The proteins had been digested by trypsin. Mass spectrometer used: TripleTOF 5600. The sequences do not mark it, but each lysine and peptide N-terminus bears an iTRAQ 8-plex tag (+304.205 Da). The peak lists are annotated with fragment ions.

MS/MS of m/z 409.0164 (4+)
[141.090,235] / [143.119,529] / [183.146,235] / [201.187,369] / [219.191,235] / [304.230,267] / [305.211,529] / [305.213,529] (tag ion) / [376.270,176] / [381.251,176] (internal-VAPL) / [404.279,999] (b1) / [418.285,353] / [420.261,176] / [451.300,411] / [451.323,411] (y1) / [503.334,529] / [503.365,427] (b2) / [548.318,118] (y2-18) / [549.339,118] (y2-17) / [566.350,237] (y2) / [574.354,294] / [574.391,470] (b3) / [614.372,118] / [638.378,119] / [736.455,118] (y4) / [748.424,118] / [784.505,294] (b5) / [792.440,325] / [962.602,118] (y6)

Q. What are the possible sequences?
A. {"VVAPLIGLDK": 0.99}

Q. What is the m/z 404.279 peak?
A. What appears at m/z 404.279 is b1, namely the first residue (V), charge 1+.

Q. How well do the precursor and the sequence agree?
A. The theoretical m/z is 409.0182, which gives an error of -4.3 ppm.